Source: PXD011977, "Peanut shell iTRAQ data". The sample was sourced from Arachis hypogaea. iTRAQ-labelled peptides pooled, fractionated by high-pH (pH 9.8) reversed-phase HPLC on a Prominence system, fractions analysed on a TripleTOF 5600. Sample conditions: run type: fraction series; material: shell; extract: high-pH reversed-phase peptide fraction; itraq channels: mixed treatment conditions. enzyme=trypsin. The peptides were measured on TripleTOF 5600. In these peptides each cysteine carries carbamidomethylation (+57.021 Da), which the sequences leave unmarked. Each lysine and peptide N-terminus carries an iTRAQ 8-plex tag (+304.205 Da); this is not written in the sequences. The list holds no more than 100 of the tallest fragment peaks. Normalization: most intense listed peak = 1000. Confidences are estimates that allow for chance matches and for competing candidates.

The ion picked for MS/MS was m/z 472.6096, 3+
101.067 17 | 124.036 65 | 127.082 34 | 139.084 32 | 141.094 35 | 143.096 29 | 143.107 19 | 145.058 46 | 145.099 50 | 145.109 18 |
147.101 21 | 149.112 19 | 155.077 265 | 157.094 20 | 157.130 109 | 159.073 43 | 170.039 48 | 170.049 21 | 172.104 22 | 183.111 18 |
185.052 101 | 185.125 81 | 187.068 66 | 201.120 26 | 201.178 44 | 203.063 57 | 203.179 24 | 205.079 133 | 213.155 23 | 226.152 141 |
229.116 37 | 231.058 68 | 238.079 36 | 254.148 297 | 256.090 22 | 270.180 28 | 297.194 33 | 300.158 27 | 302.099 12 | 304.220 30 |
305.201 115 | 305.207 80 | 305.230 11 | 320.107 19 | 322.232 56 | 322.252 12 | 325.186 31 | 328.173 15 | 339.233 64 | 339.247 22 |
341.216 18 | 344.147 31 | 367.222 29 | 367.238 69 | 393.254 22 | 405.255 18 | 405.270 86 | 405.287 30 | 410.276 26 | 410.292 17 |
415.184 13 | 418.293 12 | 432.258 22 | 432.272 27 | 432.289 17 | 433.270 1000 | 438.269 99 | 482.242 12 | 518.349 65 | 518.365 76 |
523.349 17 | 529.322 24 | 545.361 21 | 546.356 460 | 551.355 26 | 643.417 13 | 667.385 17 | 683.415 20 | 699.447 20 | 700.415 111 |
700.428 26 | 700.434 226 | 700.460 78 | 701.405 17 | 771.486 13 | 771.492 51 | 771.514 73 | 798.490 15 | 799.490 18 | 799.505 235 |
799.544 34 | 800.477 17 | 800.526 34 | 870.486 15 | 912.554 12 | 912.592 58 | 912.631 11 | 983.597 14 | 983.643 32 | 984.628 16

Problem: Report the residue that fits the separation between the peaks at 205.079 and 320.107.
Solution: The match is aspartate (D): gap 115.028, residue mass 115.027.

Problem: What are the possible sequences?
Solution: QLPGVLALDDA
Confidence: 0.99

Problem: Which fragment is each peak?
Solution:
187.068  y2-H2O
205.079  y2
254.148  PGV internal
270.180  GVL internal
302.099  y3-H2O
320.107  y3
341.216  GVLA internal
344.147  LDD internal
405.270  a1
415.184  y4-H2O
433.270  b1
438.269  PGVLA internal
518.365  a2
529.322  b2-NH3
546.356  b2
551.355  PGVLAL internal
643.417  b3
683.415  b4-NH3
700.428  b4
799.505  b5
912.592  b6

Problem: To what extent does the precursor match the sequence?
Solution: The calculated m/z equals 472.6064; accordingly, the error equals +6.7 ppm.

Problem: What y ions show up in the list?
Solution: y2 and y3.